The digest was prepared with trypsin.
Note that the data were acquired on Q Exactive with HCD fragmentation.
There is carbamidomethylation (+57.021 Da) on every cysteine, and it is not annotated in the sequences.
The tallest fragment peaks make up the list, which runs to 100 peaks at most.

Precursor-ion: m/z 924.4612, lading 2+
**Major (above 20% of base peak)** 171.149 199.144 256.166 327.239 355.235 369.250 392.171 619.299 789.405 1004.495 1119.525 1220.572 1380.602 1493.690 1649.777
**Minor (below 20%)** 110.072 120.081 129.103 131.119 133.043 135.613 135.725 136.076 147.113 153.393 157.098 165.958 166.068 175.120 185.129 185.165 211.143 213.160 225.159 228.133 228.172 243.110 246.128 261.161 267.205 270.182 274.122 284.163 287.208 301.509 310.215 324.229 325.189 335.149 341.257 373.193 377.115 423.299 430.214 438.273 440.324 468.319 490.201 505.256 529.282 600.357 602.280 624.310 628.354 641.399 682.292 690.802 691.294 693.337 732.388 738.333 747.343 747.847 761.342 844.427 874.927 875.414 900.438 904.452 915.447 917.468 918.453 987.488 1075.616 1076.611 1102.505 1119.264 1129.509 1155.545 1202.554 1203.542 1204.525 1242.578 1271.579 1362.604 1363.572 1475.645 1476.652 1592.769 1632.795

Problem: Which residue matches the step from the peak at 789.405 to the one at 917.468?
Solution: A gap of 128.063 fits glutamine (Q), residue mass 128.059.

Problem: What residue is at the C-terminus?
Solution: R, that is, arginine.

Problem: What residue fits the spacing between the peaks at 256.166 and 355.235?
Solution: The residue matching the gap of 99.069 is valine (V), residue mass 99.068.

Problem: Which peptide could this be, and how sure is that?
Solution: VVGVLCTDSQGLNLGCR
ID confidence: firm

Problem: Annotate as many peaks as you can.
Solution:
mz,ion
175.120,y1
335.149,y2
392.171,y3
505.256,y4
619.299,y5
732.388,y6
789.405,y7
917.468,y8
1004.495,y9
1119.525,y10
1220.572,y11
1380.602,y12
690.802,y12++
1493.690,y13
747.343,y13++
1592.769,y14
1649.777,y15
874.927,y16++
199.144,b2
256.166,b3
355.235,b4
468.319,b5
628.354,b6
844.427,b8
900.438,y8-NH3
1102.505,y10-NH3
1202.554,y11-H2O
1203.542,y11-NH3
1362.604,y12-H2O
1363.572,y12-NH3
682.292,y12-NH3++
1476.652,y13-NH3
171.149,a2
228.172,a3
327.239,a4
440.324,a5
600.357,a6
915.447,precursor-H2O++
129.103,int(VG-CO)
157.098,int(VG)
185.165,int(VL-CO)
213.160,int(VL)
228.133,int(LN)
246.128,int(LC-CO)
270.182,int(GVL)
274.122,int(LC)
369.250,int(VGVL)
373.193,int(VLC)
377.115,int(CTD)
430.214,int(GVLC)
490.201,int(LCTD)
133.043,Imm-C(cam)
747.847,y13++ isotope

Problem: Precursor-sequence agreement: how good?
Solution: Calculation gives m/z 924.4588, hence an error of +2.6 ppm.

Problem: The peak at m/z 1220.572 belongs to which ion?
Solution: m/z 1220.572: y11, the last 11 residues (TDSQGLNLGCR), charge 1+.